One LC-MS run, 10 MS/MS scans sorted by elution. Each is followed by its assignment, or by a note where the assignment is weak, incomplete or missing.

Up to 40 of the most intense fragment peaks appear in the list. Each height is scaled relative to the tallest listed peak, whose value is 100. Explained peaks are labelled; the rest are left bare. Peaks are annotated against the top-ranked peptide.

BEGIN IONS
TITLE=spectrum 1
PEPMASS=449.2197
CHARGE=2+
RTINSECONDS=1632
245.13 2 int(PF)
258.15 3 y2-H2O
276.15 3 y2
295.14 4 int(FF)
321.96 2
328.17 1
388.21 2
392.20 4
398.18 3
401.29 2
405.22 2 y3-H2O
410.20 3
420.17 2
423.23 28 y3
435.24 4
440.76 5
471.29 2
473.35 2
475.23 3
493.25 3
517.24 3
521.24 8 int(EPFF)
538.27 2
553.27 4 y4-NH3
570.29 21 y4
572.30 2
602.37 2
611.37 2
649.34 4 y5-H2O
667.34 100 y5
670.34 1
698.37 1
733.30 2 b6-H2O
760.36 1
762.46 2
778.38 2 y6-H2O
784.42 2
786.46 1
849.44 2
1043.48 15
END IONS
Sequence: TEPFFEK
Confidence: 99%
Next best: none in contention
Chemical formula: C43H60N8O13

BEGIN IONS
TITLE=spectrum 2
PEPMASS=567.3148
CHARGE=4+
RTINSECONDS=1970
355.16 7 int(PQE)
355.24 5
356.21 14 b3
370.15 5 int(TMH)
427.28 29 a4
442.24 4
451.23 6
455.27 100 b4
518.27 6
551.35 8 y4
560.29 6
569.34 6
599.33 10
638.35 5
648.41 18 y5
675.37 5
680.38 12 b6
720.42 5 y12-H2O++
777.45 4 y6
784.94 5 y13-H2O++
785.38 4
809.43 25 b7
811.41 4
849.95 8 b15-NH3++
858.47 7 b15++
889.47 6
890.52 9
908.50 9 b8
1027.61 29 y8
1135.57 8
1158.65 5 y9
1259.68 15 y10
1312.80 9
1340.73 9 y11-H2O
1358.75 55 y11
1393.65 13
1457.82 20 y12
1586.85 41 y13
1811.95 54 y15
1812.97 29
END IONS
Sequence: RQAVPQEVVTMHIEPLYKK
Confidence: 99%
Next best: none in contention
Chemical formula: C102H168N28O28S
Source protein: PAS domain S-box-containing protein (SAMN05444388_105270, A0A1M7BGP5)

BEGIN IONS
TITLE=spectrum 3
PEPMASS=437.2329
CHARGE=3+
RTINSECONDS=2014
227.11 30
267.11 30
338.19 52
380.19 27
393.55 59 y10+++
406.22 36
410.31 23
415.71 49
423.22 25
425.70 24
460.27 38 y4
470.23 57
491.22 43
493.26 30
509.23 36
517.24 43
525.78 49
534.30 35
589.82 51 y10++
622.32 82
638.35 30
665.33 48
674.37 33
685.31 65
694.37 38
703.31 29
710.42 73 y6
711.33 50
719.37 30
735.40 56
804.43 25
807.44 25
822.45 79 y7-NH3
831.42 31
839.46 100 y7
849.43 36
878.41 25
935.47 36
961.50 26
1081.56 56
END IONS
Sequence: MPEIELHELAK
Confidence: 90%
Next best: none in contention
Chemical formula: C58H96N14O18S
Source protein: Predicted Fe2+/Mn2+ transporter, VIT1/CCC1 family (SAMN05444388_12513, A0A1M5W8G7)

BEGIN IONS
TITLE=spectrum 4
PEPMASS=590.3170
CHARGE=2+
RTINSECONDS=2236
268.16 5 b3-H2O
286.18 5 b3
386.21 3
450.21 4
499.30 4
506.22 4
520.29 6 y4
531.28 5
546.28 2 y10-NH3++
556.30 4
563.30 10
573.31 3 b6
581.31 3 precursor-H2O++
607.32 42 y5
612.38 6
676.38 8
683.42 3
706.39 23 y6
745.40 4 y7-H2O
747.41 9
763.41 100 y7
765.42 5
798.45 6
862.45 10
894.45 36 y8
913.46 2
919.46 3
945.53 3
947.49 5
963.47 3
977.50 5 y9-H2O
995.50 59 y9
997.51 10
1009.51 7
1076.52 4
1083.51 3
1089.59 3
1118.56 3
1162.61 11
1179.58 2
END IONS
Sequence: AITMGVSTIMR
Confidence: 99%
Next best: none in contention
Chemical formula: C49H90N14O15S2
Source protein: Glucosamine-6-phosphate deaminase (nagB, A0A1M5IBR7)
Likely also present: ATFDALLQM(+15.99)R, charge 2, m/z 591.30; its peaks: y3 450.21, b5 506.22, y4 563.30, y5 676.38, y8 1009.51

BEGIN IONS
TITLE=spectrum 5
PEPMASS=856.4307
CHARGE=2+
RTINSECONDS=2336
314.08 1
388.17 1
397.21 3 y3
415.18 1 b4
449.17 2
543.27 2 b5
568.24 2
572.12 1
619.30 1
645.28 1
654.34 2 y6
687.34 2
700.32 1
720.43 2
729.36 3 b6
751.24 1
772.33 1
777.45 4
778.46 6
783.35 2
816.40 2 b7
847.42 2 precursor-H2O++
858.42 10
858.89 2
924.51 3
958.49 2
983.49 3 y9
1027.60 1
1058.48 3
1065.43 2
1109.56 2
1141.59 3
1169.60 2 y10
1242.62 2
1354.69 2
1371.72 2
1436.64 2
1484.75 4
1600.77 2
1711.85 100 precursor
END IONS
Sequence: IDDAKWSEIVSAYSK
Confidence: 90%
Next best: none in contention
Chemical formula: C77H118N18O26
Source protein: Lipoprotein (SAMN05444388_101765, A0A1M5H9Y4)

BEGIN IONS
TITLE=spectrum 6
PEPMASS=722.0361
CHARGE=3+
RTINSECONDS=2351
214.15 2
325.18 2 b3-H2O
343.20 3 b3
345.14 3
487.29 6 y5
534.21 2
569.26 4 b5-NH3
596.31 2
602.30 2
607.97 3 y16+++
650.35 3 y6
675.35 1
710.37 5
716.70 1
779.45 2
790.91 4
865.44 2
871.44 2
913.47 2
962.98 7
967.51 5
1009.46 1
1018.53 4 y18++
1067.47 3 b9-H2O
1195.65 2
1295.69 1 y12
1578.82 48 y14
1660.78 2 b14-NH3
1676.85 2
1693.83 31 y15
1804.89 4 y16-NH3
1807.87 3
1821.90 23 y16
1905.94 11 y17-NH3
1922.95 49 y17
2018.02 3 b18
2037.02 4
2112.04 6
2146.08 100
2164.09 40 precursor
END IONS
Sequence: QLTQDPWTDITSKYPVGSK
Confidence: 99%
Next best: none in contention
Chemical formula: C97H150N24O32

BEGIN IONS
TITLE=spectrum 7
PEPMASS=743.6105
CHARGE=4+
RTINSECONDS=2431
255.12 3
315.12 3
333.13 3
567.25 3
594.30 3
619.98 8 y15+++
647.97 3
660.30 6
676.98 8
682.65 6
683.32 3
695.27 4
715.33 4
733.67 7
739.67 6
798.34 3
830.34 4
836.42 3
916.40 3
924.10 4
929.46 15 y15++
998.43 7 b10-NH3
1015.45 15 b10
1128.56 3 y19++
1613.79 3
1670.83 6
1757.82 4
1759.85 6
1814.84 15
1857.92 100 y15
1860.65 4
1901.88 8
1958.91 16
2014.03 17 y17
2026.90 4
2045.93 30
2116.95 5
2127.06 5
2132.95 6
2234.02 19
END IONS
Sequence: GQSIDTNQNGVPDELESYLDKTYEKK
Confidence: 60%
Next best: none in contention

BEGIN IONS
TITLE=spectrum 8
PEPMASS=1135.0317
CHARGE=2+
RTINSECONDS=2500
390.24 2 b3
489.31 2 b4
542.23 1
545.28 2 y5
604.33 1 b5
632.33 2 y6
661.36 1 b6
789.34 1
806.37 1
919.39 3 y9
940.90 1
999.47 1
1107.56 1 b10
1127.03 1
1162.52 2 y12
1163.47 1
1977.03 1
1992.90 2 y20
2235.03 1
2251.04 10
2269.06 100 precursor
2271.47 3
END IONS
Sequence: YLLVDGQGNFGSVDGDSPAAMR
Confidence: 90%
Next best: none in contention
Chemical formula: C97H149N27O34S
Source protein: DNA gyrase subunit A (gyrA, A0A1J7BSC7)

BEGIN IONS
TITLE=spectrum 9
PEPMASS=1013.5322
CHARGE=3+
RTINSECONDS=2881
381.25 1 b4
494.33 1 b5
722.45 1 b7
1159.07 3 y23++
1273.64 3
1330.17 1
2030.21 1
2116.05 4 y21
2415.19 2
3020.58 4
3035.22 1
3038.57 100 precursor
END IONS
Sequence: GPLLLEVNSSPGLEGIEGATNKDVAGEMIK
Confidence: 60%
Next best: none in contention

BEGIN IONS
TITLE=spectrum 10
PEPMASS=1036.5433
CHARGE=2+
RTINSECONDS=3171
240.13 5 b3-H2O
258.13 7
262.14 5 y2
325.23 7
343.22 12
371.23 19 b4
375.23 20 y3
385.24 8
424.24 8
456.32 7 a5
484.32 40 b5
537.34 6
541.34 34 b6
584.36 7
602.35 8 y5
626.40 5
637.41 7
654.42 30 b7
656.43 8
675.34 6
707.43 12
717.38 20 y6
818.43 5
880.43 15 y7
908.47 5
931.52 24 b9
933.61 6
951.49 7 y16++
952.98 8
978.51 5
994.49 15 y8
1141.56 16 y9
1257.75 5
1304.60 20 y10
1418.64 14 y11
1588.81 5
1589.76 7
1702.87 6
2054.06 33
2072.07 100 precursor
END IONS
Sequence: AVSLIGINYFNYDQVIDK
Confidence: 99%
Next best: none in contention
Chemical formula: C96H146N22O29
Source protein: Outer membrane receptor for ferrienterochelin and colicins (SAMN05444388_108106, A0A1M5RDD6)

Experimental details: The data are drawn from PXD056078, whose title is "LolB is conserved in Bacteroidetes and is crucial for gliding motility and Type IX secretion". Organism of origin: Flavobacterium johnsoniae. The protein sample was treated with trypsin for digestion. For these measurements the instrument was timsTOF Pro.